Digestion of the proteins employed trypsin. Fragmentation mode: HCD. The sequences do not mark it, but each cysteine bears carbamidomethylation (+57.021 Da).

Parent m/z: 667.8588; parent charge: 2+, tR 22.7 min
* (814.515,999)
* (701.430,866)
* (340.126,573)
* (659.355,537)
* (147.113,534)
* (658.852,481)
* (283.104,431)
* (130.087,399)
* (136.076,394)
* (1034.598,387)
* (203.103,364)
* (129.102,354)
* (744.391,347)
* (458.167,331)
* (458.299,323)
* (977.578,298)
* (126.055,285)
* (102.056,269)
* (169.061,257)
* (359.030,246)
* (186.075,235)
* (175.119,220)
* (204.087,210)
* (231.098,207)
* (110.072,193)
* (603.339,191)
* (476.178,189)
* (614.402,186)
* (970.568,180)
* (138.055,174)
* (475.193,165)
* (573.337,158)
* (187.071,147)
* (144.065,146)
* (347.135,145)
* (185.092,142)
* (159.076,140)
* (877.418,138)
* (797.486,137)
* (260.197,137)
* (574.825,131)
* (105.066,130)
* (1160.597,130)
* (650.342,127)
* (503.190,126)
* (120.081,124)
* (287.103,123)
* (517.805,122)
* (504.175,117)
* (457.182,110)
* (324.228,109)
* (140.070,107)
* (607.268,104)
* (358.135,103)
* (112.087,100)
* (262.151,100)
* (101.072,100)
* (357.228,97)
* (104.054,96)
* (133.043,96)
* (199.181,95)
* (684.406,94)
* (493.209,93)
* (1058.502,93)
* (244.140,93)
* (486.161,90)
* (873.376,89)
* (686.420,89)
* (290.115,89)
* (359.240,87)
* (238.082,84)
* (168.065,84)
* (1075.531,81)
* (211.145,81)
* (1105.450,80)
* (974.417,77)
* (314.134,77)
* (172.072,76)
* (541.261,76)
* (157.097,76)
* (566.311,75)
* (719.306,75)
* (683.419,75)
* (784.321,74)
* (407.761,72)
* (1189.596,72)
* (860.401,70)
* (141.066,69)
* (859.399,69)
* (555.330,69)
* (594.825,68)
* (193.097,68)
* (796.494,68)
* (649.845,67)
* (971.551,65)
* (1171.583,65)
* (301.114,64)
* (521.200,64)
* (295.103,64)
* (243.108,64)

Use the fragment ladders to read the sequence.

For precursor m/z 667.8588 and charge 2+: neutral mass 1333.703 Da.

y series (read from the C-terminus; start 19.018, water plus a proton):
y1 147.113: +128.095 = K
y2 260.197: +113.084 = L/I
y4 458.299: +198.102 = a gap that may be P + T (this step gives no order)
y5 614.402: +156.103 = R
y6 701.430: +87.028 = S
y7 814.515: +113.085 = L/I
y8 977.578: +163.063 = Y
y9 1034.598: +57.020 = G
Subtracting the last y ion from MH+: 300.11 = a gap that may be H + Y, or N + W (this step gives no order)

The b series goes from the N-terminus, and its starting value is a proton (1.007):
b 187.071: +186.064 = a gap that may be W, or A + D, or E + G (this step gives no order)
b 301.114: +114.043 = N
b 358.135: +57.021 = G
b 521.200: +163.065 = Y
b 877.418: +356.218 = an unassigned stretch

What the steps support is [186.064]NGYLSR[198.102]LK; they leave the rest open. L = Leu or Ile.

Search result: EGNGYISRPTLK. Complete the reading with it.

EG accounts for the 186.064 gap (calc. 186.064).
PT accounts for the 198.102 gap (calc. 198.100).
Whole peptide: calculated 1333.699 Da, measured 1333.703.

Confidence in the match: 99%
Peak annotations:
814.52 y_7
701.43 y_6
340.13 b_4-H2O
659.36 precursor-H2O^2 isotope
147.11 y_1
658.85 precursor-H2O^2
283.10 b_3-H2O
130.09 y_1-NH3
136.08 immonium Y
1034.60 y_9
129.10 y_1-H2O
458.30 y_4
977.58 y_8
102.06 a_1
169.06 b_2-H2O
603.34 y_11^2
614.40 y_5
187.07 b_2
159.08 a_2
877.42 b_8
797.49 y_7-NH3
260.20 y_2
574.83 y_10^2
503.19 b_5-H2O
517.81 y_9^2
504.18 b_5-NH3
358.14 b_4
112.09 immonium R-NH3
357.23 internal-ISR
684.41 y_6-NH3
1058.50 b_10-NH3
244.14 internal-SR
172.07 internal-GN
566.31 y_10-NH3^2
683.42 y_6-H2O
407.76 y_7^2
860.40 b_8-H2O isotope
859.40 b_8-H2O
594.83 y_11-NH3^2
1171.58 b_11-NH3
301.11 b_3
521.20 b_5